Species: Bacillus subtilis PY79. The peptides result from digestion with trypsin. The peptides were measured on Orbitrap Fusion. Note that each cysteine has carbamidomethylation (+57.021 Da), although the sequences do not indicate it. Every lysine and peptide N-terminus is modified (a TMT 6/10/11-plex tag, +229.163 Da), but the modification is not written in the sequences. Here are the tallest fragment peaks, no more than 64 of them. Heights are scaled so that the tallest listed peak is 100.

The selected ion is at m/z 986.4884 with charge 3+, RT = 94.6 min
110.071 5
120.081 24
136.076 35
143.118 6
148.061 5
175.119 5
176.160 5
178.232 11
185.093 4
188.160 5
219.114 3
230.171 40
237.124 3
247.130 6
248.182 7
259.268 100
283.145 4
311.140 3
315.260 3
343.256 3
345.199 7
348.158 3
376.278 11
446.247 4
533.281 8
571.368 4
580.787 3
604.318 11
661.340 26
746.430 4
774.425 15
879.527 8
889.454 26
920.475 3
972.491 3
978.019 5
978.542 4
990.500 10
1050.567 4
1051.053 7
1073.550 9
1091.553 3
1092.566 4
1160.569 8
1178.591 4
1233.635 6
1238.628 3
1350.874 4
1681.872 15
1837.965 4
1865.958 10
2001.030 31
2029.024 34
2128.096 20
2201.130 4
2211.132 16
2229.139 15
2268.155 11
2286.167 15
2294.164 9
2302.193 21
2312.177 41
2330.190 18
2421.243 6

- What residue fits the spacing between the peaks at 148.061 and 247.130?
  The gap comes to 99.069. The residue that fits is valine (V), residue mass 99.068.

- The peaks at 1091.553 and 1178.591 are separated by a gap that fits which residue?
  Here the gap is 87.038, a match for serine (S) with its residue mass of 87.032.

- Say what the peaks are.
  y1 at 148.061; y2 at 247.130; b1 at 345.199; b2 at 446.247; b3 at 533.281; b4 at 604.318; b5 at 661.340; b6 at 774.425; b7 at 889.454; b8 at 990.500; b9 at 1091.553; b10 at 1178.591; b14 at 1681.872; b16 at 1865.958; b17 at 2029.024; b18 at 2128.096; b19 at 2229.139; b20 at 2330.190; b8-H2O at 972.491; b10-H2O at 1160.569; b19-H2O at 2211.132; b20-H2O at 2312.177; a6 at 746.430; a16 at 1837.965; a17 at 2001.030; a20 at 2302.193; internal PS at 185.093; internal FA at 219.114; internal YF-CO at 283.145; internal YF at 311.140; internal PSY at 348.158; immonium F at 120.081; immonium Y at 136.076; intact tag at 230.171

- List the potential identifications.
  {"DTSAGIDTTSIFSRPSYVTTYFAVE": "99%"}

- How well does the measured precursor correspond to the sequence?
  From the calculated m/z, 986.4921, an error of -3.8 ppm follows.

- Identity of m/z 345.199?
  The ion at m/z 345.199 is b1, corresponding to the first residue (D), charge 1+.

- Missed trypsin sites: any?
  None.

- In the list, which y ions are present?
  y1 and y2.